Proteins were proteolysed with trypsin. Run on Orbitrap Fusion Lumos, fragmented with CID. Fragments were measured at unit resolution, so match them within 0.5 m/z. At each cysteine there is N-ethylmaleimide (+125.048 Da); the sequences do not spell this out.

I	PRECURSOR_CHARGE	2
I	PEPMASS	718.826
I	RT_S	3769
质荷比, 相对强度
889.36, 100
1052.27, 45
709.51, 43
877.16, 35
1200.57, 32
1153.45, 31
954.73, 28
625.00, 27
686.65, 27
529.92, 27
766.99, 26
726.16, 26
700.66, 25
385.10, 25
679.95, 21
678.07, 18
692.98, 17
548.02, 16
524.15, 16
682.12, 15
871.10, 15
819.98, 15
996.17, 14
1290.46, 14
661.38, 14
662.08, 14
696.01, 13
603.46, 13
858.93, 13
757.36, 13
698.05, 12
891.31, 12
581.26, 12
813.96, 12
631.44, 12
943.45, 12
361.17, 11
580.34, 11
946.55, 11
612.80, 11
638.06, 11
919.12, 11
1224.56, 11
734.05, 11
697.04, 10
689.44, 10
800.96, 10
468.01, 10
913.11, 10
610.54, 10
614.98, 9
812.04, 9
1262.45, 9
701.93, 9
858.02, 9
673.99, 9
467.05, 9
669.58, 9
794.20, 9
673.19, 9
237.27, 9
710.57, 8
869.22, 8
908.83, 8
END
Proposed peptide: DPATYYTTYWR
Estimated confidence: 0.99
Calculated mass: 1435.6408 Da
Share of listed intensity explained: 38%
Bond coverage: 10 of 10
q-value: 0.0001
Observed mass: 1435.637 Da
Order not fixed by the main ion series: none
Peak labels:
ion	m/z
y2+	361.17
b4+	385.10
y3+	524.15
b5+	548.02
y9++	612.80
y4+	625.00
y10++	661.38
prec-H2O++	709.51
y5+	726.16
b7-H2O+	794.20
b7+	812.04
y6+	889.36
b8+	913.11
y7+	1052.27
y8+	1153.45
y9+	1224.56
b10+	1262.45